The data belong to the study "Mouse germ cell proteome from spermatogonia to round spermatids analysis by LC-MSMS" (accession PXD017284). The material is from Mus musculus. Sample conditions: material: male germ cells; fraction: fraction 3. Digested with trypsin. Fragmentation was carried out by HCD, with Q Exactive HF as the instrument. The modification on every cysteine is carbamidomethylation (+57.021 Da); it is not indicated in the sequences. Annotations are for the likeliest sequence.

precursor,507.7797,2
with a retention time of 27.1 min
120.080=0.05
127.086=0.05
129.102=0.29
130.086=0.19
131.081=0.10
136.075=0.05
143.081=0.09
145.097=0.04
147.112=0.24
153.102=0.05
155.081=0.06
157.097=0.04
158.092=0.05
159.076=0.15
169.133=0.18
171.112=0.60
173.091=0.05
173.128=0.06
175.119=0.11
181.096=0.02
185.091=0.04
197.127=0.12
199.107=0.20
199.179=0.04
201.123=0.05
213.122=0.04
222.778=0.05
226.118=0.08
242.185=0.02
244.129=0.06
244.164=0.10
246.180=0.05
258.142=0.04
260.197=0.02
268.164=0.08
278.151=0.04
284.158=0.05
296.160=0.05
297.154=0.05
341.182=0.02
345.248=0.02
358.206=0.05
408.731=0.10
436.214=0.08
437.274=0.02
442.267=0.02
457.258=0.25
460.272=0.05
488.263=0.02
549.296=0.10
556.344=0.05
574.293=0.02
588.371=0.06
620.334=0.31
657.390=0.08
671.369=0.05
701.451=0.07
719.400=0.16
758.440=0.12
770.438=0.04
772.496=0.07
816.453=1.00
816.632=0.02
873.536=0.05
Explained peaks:
158.092 y_1-NH3
169.133 internal PV-CO
171.112 a_2
173.128 internal LS-CO
175.119 y_1
181.096 b_2-H2O
197.127 internal PV
199.107 b_2
201.123 internal LS
268.164 a_3
278.151 b_3-H2O
296.160 b_3
408.731 y_8²⁺
436.214 y_4
457.258 y_9²⁺
549.296 y_5
620.334 y_6
719.400 y_7
816.453 y_8
Leading candidate: TPPVALSSSR
ID confidence: 99%
Modified residues: none
Elemental formula: C43H75N13O15
Theoretical neutral mass: 1013.5506 Da
Mass error: -5.6 ppm
Share of listed intensity explained: 55%
Backbone bonds with an ion: 7 of 9
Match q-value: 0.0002
Precursor neutral mass: 1013.545 Da
Order not shown by the fragments: none
Apparently also in the isolation window: AATALKDVVK (2+, m/z 508.31): b_2 143.081, y_1 147.112, b_3 244.129, y_2 246.180, y_3 345.248, y_4 460.272, b_6 556.344, y_5 588.371, b_7 671.369, y_6 701.451, b_8 770.438, y_8 873.536